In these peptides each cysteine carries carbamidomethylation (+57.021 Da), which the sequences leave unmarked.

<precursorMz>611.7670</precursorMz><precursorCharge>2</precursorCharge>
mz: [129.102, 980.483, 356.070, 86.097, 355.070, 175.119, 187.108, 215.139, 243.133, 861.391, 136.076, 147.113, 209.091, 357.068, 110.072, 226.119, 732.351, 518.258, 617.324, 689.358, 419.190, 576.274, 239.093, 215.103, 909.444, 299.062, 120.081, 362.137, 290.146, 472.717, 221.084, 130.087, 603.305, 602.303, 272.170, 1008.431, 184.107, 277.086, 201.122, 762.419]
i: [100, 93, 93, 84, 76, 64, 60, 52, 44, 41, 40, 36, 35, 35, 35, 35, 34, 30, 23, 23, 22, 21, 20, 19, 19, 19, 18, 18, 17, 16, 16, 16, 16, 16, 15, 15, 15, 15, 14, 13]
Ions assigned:
- 175.119: y1+ +R
- 290.146: y2+ +D
- 419.190: y3+ +E
- 518.258: y4+ +V
- 617.324: y5+ +V
- 732.351: y6+ +D
- 861.391: y7+ +E
- 1008.431: y8+ +M[Oxidation]
- 215.103: b2+ +DV
- 362.137: b3+ +M[Oxidation]
- 187.108: a2+
Ranking:
  DVM[Oxidation]EDVVEDR, probability 99%
Formula: C48H79N13O22S
Backbone bonds with an ion: 8 of 9
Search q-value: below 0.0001
Protein's organism: Mus musculus

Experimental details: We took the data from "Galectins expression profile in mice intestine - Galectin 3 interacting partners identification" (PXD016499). The sample was obtained from Mus musculus. Conditions of this sample: strain: C57BL/6; material: jejunum enterocytes. Protease used: trypsin. Fragmented by HCD.